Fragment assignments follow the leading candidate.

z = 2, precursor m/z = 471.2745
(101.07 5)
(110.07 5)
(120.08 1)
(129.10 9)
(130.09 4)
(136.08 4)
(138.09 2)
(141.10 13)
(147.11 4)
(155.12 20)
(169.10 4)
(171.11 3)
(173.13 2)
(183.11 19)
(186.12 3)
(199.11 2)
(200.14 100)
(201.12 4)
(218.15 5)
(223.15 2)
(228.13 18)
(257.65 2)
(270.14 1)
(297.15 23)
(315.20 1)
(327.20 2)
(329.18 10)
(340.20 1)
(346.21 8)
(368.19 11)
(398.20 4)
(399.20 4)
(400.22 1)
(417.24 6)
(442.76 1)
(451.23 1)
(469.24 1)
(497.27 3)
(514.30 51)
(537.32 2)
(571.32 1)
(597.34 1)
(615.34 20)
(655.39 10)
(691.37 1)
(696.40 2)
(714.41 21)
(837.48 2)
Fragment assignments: 147.11 y1, 218.15 y2, 346.21 y3, 417.24 y4, 514.30 y5, 257.65 y5 2+, 615.34 y6, 714.41 y7, 228.13 b2, 327.20 b3, 129.10 y1-H2O, 130.09 y1-NH3, 201.12 y2-NH3, 329.18 y3-NH3, 400.22 y4-NH3, 497.27 y5-NH3, 597.34 y6-H2O, 696.40 y7-H2O, 200.14 a2, 141.10 internal PA-CO, 169.10 internal PA, 171.11 internal TP-CO, 199.11 internal TP, 270.14 internal TPA, 297.15 internal PAQ, 368.19 internal PAQA, 398.20 internal TPAQ, 101.07 immonium Q
Peptide: NIVTPAQAK [firm]
PTMs: none
Precursor error: +0.3 ppm
Stretches of unproven order: N1-I2

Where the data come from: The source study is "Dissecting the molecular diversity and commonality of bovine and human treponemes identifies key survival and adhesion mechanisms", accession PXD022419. Conditions of this sample: material: cell pellet. Digestion enzyme: trypsin. MS instrument: Q Exactive.